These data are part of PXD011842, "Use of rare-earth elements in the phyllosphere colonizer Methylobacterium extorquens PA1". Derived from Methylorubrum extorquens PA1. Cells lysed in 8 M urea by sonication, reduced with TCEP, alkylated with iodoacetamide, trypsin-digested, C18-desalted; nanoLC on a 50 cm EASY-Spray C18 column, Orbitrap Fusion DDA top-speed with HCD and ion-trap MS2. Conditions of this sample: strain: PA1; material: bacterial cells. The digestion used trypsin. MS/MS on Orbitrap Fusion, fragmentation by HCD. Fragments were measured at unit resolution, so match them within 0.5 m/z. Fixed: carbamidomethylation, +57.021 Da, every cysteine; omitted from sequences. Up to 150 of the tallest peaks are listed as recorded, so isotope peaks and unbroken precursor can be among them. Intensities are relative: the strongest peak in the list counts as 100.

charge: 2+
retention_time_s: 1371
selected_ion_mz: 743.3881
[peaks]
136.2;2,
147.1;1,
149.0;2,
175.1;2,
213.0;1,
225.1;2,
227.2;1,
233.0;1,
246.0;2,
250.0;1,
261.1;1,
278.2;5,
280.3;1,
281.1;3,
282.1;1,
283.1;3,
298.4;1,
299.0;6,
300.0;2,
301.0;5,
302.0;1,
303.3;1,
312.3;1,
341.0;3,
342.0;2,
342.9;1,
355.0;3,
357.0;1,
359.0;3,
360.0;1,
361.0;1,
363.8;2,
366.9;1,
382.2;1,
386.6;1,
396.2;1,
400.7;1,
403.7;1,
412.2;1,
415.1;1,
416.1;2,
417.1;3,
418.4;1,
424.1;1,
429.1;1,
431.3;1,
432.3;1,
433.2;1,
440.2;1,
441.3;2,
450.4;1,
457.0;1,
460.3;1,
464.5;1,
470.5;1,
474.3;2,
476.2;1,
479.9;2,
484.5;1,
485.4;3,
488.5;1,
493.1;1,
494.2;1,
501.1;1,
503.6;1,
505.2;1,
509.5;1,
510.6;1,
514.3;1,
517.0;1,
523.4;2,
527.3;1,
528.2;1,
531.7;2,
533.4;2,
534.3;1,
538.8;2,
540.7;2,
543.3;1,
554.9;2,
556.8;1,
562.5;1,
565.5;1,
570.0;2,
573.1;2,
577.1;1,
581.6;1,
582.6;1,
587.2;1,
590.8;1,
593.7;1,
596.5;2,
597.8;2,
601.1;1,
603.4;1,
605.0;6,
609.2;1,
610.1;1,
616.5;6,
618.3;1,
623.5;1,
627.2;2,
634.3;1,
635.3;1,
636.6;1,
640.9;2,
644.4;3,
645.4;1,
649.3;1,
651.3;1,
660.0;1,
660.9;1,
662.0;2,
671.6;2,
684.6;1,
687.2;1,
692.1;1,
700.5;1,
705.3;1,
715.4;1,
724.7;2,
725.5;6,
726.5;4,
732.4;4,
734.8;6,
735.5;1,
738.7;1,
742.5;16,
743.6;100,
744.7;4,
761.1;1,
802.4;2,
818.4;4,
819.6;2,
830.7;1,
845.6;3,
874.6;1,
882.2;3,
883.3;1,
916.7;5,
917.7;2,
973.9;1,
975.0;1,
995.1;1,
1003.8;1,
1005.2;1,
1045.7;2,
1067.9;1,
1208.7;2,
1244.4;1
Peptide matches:
1. YNYEATKLSIQR (99%)
Modified residues: none
Chemical formula: C66H104N18O21
Calculated mass: 1484.7623 Da
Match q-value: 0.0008
Protein: 5,6,7,8-tetrahydromethanopterin hydro-lyase (Mchl_2169, B7KXE2)
Position in protein: 133-144
Taxon: Methylorubrum extorquens
Labelled peaks: y1+ = 175.1 | y2+ = 303.3 | y5+ = 616.5 | y7+ = 845.6 | y8+ = 916.7 | y9+ = 1045.7 | y9++ = 523.4 | y10+ = 1208.7 | y10++ = 605.0 | y11++ = 662.0 | b2+ = 278.2 | b3+ = 441.3 | parent-H2O++ = 734.8 | y8+ M+1 = 917.7